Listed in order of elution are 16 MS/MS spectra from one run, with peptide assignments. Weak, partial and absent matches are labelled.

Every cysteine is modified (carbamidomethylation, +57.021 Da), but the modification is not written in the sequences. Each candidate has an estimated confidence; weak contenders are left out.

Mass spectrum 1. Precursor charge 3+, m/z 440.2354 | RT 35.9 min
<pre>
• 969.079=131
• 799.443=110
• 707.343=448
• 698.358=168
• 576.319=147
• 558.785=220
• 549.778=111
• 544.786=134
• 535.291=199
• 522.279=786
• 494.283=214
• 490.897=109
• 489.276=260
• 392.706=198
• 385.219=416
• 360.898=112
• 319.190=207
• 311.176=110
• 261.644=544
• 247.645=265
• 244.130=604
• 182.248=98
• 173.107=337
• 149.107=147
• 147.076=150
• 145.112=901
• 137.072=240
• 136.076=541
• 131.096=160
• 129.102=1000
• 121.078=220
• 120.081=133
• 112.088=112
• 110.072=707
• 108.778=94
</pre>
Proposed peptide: no peptide assigned
Measured neutral mass: 1317.684 Da

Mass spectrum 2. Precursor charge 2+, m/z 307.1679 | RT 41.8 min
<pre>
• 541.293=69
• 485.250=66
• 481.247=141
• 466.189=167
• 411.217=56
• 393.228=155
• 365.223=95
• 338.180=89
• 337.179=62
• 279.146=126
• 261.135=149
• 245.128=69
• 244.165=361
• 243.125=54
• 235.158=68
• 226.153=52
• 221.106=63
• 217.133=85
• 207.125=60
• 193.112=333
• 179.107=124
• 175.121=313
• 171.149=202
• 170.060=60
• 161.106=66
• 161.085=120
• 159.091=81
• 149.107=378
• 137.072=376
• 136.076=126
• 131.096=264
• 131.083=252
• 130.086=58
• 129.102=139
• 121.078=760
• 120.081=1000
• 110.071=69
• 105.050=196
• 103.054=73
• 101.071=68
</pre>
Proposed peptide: no reliable match
Measured neutral mass: 612.321 Da

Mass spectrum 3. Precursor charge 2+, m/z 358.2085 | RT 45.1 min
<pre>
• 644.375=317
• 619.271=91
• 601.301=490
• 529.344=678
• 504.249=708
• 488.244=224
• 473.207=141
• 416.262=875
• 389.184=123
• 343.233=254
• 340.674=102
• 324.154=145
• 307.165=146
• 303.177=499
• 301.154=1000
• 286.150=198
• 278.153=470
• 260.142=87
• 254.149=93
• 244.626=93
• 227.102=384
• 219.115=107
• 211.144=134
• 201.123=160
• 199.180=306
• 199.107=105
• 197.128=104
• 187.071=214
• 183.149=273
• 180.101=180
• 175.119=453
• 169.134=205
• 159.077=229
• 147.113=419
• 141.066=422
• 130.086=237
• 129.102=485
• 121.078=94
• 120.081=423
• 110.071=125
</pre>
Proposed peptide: DALIAGR
ID confidence: likely
Next best: none
Measured neutral mass: 714.402 Da
Assigned peaks:
<pre>
• 644.375=317 <unassigned>
• 619.271=91 <unassigned>
• 601.301=490 <unassigned>
• 529.344=678 <y5+>
• 504.249=708 <unassigned>
• 488.244=224 <unassigned>
• 473.207=141 <unassigned>
• 416.262=875 <y4+>
• 389.184=123 <unassigned>
• 343.233=254 <unassigned>
• 340.674=102 <unassigned>
• 324.154=145 <unassigned>
• 307.165=146 <unassigned>
• 303.177=499 <y3+>
• 301.154=1000 <unassigned>
• 286.150=198 <y3-NH3+>
• 278.153=470 <unassigned>
• 260.142=87 <unassigned>
• 254.149=93 <unassigned>
• 244.626=93 <unassigned>
• 227.102=384 <unassigned>
• 219.115=107 <unassigned>
• 211.144=134 <unassigned>
• 201.123=160 <unassigned>
• 199.180=306 <unassigned>
• 199.107=105 <unassigned>
• 197.128=104 <unassigned>
• 187.071=214 <b2+>
• 183.149=273 <unassigned>
• 180.101=180 <unassigned>
• 175.119=453 <y1+>
• 169.134=205 <unassigned>
• 159.077=229 <a2+>
• 147.113=419 <unassigned>
• 141.066=422 <unassigned>
• 130.086=237 <unassigned>
• 129.102=485 <unassigned>
• 121.078=94 <unassigned>
• 120.081=423 <unassigned>
• 110.071=125 <unassigned>
</pre>

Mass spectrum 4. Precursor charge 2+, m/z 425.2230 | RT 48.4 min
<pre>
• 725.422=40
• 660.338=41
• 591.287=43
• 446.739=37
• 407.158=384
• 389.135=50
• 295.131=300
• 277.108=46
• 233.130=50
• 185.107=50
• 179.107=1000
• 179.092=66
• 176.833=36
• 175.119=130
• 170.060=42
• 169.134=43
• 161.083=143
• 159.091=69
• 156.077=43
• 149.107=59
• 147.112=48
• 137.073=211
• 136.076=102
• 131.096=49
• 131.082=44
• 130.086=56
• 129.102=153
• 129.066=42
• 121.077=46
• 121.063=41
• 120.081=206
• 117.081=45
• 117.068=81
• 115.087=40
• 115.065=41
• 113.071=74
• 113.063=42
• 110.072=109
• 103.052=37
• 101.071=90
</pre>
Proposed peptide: no confident match
Measured neutral mass: 848.431 Da

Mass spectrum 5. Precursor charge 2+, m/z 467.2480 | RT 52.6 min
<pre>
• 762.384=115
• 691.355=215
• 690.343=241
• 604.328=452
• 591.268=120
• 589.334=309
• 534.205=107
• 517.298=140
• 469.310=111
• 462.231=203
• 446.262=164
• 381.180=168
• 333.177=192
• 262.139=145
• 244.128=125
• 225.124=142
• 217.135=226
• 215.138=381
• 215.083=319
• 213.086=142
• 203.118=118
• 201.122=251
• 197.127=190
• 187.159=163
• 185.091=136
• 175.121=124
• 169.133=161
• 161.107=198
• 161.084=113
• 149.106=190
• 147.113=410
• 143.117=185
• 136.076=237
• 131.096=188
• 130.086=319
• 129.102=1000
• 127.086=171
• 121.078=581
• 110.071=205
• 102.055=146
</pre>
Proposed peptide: ETVSAIADK
ID confidence: near certain
Next best: none
Cleavages seen: 6 of 8; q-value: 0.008; From protein: GS catalytic domain-containing protein (LOC112291400, A0A2K1JIC3); Species: Physcomitrium patens; Measured neutral mass: 932.481 Da; Stretches of unproven order: E1-V3
Assigned peaks:
<pre>
• 762.384=115 <unassigned>
• 691.355=215 <unassigned>
• 690.343=241 <unassigned>
• 604.328=452 <y6+>
• 591.268=120 <unassigned>
• 589.334=309 <unassigned>
• 534.205=107 <unassigned>
• 517.298=140 <y5+>
• 469.310=111 <unassigned>
• 462.231=203 <unassigned>
• 446.262=164 <y4+>
• 381.180=168 <unassigned>
• 333.177=192 <y3+>
• 262.139=145 <y2+>
• 244.128=125 <y2-H2O+>
• 225.124=142 <unassigned>
• 217.135=226 <unassigned>
• 215.138=381 <unassigned>
• 215.083=319 <unassigned>
• 213.086=142 <b2-H2O+>
• 203.118=118 <unassigned>
• 201.122=251 <unassigned>
• 197.127=190 <unassigned>
• 187.159=163 <unassigned>
• 185.091=136 <unassigned>
• 175.121=124 <unassigned>
• 169.133=161 <unassigned>
• 161.107=198 <unassigned>
• 161.084=113 <unassigned>
• 149.106=190 <unassigned>
• 147.113=410 <y1+>
• 143.117=185 <unassigned>
• 136.076=237 <unassigned>
• 131.096=188 <unassigned>
• 130.086=319 <y1-NH3+>
• 129.102=1000 <y1-H2O+>
• 127.086=171 <unassigned>
• 121.078=581 <unassigned>
• 110.071=205 <unassigned>
• 102.055=146 <a1+>
</pre>

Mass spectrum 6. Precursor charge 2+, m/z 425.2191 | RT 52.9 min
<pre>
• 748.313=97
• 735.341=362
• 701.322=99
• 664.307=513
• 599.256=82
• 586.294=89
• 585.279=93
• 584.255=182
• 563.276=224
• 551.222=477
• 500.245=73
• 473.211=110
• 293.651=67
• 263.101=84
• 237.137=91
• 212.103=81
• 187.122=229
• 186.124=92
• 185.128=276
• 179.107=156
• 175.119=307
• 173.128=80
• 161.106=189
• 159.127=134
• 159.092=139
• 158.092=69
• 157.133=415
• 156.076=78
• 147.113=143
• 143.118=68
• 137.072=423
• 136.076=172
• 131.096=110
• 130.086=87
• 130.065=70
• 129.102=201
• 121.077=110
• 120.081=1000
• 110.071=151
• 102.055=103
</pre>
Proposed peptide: not identified
Measured neutral mass: 848.424 Da

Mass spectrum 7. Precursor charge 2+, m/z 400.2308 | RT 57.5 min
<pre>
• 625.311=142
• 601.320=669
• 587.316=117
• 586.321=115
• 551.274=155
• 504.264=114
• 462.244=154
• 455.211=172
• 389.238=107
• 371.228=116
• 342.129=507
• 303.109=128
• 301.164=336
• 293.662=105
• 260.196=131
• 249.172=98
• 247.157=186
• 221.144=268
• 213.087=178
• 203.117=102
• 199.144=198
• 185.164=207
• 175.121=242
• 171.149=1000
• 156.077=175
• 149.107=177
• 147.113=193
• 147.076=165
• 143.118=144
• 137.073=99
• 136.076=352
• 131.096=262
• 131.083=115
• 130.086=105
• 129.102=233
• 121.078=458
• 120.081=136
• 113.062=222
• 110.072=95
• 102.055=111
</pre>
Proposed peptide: VVPDEIK
ID confidence: very likely
Next best: none
Cleavages seen: 5 of 6; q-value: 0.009; From protein: Uncharacterized protein (LOC112277605, A0A7I4CTU3); Species: Physcomitrium patens; Measured neutral mass: 798.447 Da; Stretches of unproven order: none
Assigned peaks:
<pre>
• 625.311=142 <unassigned>
• 601.320=669 <y5+>
• 587.316=117 <unassigned>
• 586.321=115 <unassigned>
• 551.274=155 <unassigned>
• 504.264=114 <y4+>
• 462.244=154 <unassigned>
• 455.211=172 <internal PDEI>
• 389.238=107 <y3+>
• 371.228=116 <y3-H2O+>
• 342.129=507 <internal PDE>
• 303.109=128 <unassigned>
• 301.164=336 <y5++>
• 293.662=105 <unassigned>
• 260.196=131 <y2+>
• 249.172=98 <unassigned>
• 247.157=186 <unassigned>
• 221.144=268 <unassigned>
• 213.087=178 <unassigned>
• 203.117=102 <unassigned>
• 199.144=198 <b2+>
• 185.164=207 <unassigned>
• 175.121=242 <unassigned>
• 171.149=1000 <a2+>
• 156.077=175 <unassigned>
• 149.107=177 <unassigned>
• 147.113=193 <y1+>
• 147.076=165 <unassigned>
• 143.118=144 <unassigned>
• 137.073=99 <unassigned>
• 136.076=352 <unassigned>
• 131.096=262 <unassigned>
• 131.083=115 <unassigned>
• 130.086=105 <y1-NH3+>
• 129.102=233 <y1-H2O+>
• 121.078=458 <unassigned>
• 120.081=136 <unassigned>
• 113.062=222 <unassigned>
• 110.072=95 <unassigned>
• 102.055=111 <Imm-E>
</pre>

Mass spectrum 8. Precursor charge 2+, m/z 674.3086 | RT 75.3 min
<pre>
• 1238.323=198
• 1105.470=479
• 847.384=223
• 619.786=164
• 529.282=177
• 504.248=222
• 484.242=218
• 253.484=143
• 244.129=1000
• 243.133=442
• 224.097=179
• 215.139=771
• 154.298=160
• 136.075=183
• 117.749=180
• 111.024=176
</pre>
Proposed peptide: LENGSTFDSSYK
ID confidence: very likely
Next best: none
Cleavages seen: 3 of 11; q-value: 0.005; From protein: peptidylprolyl isomerase (LOC112287365, A0A2K1L6P4); Species: Physcomitrium patens; Measured neutral mass: 1346.603 Da; Stretches of unproven order: L1-E2, N3-S5, T6-D8, S9-K12
Assigned peaks:
<pre>
• 1238.323=198 <unassigned>
• 1105.470=479 <y10+>
• 847.384=223 <y7+>
• 619.786=164 <unassigned>
• 529.282=177 <unassigned>
• 504.248=222 <unassigned>
• 484.242=218 <y4+>
• 253.484=143 <unassigned>
• 244.129=1000 <unassigned>
• 243.133=442 <b2+>
• 224.097=179 <unassigned>
• 215.139=771 <a2+>
• 154.298=160 <unassigned>
• 136.075=183 <Imm-Y>
• 117.749=180 <unassigned>
• 111.024=176 <unassigned>
</pre>

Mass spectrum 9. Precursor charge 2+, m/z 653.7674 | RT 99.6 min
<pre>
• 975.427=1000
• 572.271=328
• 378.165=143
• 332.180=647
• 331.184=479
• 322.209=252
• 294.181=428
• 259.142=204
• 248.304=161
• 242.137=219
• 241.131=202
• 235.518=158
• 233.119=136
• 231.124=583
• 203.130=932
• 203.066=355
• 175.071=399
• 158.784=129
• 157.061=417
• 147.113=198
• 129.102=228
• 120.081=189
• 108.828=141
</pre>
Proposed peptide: SDDGTCVYDFK
ID confidence: very likely
Next best: none
Cleavages seen: 4 of 10; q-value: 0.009; From protein: Ribulose bisphosphate carboxylase/oxygenase activase, chloroplastic (LOC112290569, A9RES5); Species: Physcomitrium patens; Measured neutral mass: 1305.520 Da; Stretches of unproven order: S1-D2, D3-V7, Y8-D9
Assigned peaks:
<pre>
• 975.427=1000 <unassigned>
• 572.271=328 <y4+>
• 378.165=143 <internal VYD>
• 332.180=647 <unassigned>
• 331.184=479 <unassigned>
• 322.209=252 <unassigned>
• 294.181=428 <y2+>
• 259.142=204 <unassigned>
• 248.304=161 <unassigned>
• 242.137=219 <unassigned>
• 241.131=202 <unassigned>
• 235.518=158 <unassigned>
• 233.119=136 <unassigned>
• 231.124=583 <unassigned>
• 203.130=932 <unassigned>
• 203.066=355 <b2+>
• 175.071=399 <a2+>
• 158.784=129 <unassigned>
• 157.061=417 <unassigned>
• 147.113=198 <y1+>
• 129.102=228 <y1-H2O+>
• 120.081=189 <Imm-F>
• 108.828=141 <unassigned>
</pre>

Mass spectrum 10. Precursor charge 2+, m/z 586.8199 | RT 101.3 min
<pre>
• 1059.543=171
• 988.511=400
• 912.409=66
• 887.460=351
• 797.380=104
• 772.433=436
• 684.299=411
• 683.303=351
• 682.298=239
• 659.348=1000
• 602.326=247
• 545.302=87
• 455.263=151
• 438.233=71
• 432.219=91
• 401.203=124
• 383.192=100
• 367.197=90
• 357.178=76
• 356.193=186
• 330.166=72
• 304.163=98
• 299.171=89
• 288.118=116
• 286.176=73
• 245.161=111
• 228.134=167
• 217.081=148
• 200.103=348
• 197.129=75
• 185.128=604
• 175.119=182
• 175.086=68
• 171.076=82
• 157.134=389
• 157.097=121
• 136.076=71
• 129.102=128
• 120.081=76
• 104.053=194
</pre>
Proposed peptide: LASEIEQLNR
ID confidence: very likely
Next best: none
Cleavages seen: 5 of 9; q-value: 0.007; From protein: Kinesin motor domain-containing protein (LOC112286498, A0A2K1L709); Species: Physcomitrium patens; Measured neutral mass: 1171.625 Da; Stretches of unproven order: S3-E4, E6-N9
Assigned peaks:
<pre>
• 1059.543=171 <y9+>
• 988.511=400 <y8+>
• 912.409=66 <unassigned>
• 887.460=351 <unassigned>
• 797.380=104 <unassigned>
• 772.433=436 <y6+>
• 684.299=411 <unassigned>
• 683.303=351 <unassigned>
• 682.298=239 <unassigned>
• 659.348=1000 <y5+>
• 602.326=247 <unassigned>
• 545.302=87 <unassigned>
• 455.263=151 <unassigned>
• 438.233=71 <unassigned>
• 432.219=91 <unassigned>
• 401.203=124 <b4+>
• 383.192=100 <b4-H2O+>
• 367.197=90 <unassigned>
• 357.178=76 <unassigned>
• 356.193=186 <internal QLN>
• 330.166=72 <internal SEI>
• 304.163=98 <unassigned>
• 299.171=89 <unassigned>
• 288.118=116 <internal ASE>
• 286.176=73 <unassigned>
• 245.161=111 <unassigned>
• 228.134=167 <internal LN>
• 217.081=148 <internal SE>
• 200.103=348 <unassigned>
• 197.129=75 <unassigned>
• 185.128=604 <b2+>
• 175.119=182 <y1+>
• 175.086=68 <unassigned>
• 171.076=82 <unassigned>
• 157.134=389 <a2+>
• 157.097=121 <unassigned>
• 136.076=71 <unassigned>
• 129.102=128 <unassigned>
• 120.081=76 <unassigned>
• 104.053=194 <unassigned>
</pre>

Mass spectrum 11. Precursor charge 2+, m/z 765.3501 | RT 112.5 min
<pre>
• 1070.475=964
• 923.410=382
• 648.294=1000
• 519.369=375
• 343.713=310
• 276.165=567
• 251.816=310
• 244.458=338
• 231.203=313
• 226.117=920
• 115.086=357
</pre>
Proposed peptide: SFPQFGTTGDTDTR
ID confidence: very likely
Next best: none
Cleavages seen: 4 of 13; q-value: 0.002; From protein: Chitin-binding type-1 domain-containing protein (LOC112283224, A0A2K1KDT1); Species: Physcomitrium patens; Measured neutral mass: 1528.686 Da; Stretches of unproven order: S1-F2, P3-Q4, F5-G9, D10-D12, T13-R14
Assigned peaks:
<pre>
• 1070.475=964 <y10+>
• 923.410=382 <b9+>
• 648.294=1000 <y12++>
• 519.369=375 <unassigned>
• 343.713=310 <unassigned>
• 276.165=567 <y2+>
• 251.816=310 <unassigned>
• 244.458=338 <unassigned>
• 231.203=313 <unassigned>
• 226.117=920 <internal PQ>
• 115.086=357 <unassigned>
</pre>

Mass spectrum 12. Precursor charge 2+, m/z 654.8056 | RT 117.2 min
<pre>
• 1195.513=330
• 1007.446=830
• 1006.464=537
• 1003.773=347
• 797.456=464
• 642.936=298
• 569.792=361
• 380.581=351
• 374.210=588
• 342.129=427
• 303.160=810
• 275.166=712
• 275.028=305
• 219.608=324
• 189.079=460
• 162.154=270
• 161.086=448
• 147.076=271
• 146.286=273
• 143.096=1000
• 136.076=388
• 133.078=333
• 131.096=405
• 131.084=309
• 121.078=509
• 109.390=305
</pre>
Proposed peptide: unknown
Measured neutral mass: 1307.597 Da

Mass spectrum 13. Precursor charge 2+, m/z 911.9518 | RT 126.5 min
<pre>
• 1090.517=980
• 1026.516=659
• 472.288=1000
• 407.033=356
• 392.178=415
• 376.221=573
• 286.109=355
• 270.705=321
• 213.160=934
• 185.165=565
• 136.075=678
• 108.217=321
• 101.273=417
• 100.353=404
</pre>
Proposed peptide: IVYLDEPTTGM(+15.99)DPVTR
ID confidence: very likely
Next best: none
Cleavages seen: 4 of 15; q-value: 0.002; From protein: ABC transporter domain-containing protein (LOC112291235, A9T1J1); Species: Physcomitrium patens; Measured neutral mass: 1821.889 Da; Stretches of unproven order: I1-V2, L4-E6, P7-D12, P13-R16
Assigned peaks:
<pre>
• 1090.517=980 <y10+>
• 1026.516=659 <y10-CH4SO+>
• 472.288=1000 <y4+>
• 407.033=356 <unassigned>
• 392.178=415 <unassigned>
• 376.221=573 <b3+>
• 286.109=355 <unassigned>
• 270.705=321 <unassigned>
• 213.160=934 <b2+>
• 185.165=565 <a2+>
• 136.075=678 <Imm-Y>
• 108.217=321 <unassigned>
• 101.273=417 <unassigned>
• 100.353=404 <unassigned>
</pre>

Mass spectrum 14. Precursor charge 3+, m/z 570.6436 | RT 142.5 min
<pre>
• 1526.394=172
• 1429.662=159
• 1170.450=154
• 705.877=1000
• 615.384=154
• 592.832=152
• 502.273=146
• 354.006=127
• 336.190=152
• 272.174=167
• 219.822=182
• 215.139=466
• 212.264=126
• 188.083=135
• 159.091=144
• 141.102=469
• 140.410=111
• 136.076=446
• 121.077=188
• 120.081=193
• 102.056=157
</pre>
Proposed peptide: unassigned
Measured neutral mass: 1708.909 Da

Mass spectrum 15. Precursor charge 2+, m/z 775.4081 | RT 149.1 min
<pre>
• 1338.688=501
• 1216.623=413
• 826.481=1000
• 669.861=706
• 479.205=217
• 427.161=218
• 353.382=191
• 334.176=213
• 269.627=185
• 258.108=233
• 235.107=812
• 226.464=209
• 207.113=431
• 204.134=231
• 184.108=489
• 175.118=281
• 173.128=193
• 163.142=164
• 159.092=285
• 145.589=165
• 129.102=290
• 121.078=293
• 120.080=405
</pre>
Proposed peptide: SFVFNEPVVVDAAR
ID confidence: likely
Next best: none
Measured neutral mass: 1548.802 Da
Assigned peaks:
<pre>
• 1338.688=501 <unassigned>
• 1216.623=413 <y11+>
• 826.481=1000 <y8+>
• 669.861=706 <unassigned>
• 479.205=217 <unassigned>
• 427.161=218 <unassigned>
• 353.382=191 <unassigned>
• 334.176=213 <b3+>
• 269.627=185 <unassigned>
• 258.108=233 <internal DAA>
• 235.107=812 <b2+>
• 226.464=209 <unassigned>
• 207.113=431 <a2+>
• 204.134=231 <unassigned>
• 184.108=489 <unassigned>
• 175.118=281 <y1+>
• 173.128=193 <unassigned>
• 163.142=164 <unassigned>
• 159.092=285 <unassigned>
• 145.589=165 <unassigned>
• 129.102=290 <unassigned>
• 121.078=293 <unassigned>
• 120.080=405 <Imm-F>
</pre>

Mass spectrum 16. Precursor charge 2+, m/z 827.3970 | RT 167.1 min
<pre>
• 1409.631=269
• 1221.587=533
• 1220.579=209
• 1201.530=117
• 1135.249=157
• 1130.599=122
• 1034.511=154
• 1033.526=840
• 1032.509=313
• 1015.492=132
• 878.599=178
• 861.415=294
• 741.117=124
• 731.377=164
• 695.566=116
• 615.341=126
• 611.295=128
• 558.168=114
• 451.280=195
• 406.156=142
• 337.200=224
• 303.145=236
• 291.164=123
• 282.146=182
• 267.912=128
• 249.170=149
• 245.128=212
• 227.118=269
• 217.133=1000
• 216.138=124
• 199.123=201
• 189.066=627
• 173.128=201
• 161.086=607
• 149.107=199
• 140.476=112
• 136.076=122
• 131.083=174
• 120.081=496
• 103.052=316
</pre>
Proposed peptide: unidentified
Measured neutral mass: 1652.779 Da

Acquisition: Sampled organism(s): Physcomitrium patens. 15N metabolic labelling of protonema, mill homogenisation, SDS extraction, FASP tryptic digestion; nanoLC C18 50 cm gradient on Q Exactive Plus, positive mode, top-12 HCD data-dependent acquisition. Sample conditions: material: protonema; treatment: low light; mixed genotypes: wild type background (plastid roGFP2 sensor line) and gr1 knockout. Proteolysis: trypsin. Dissociation method: HCD.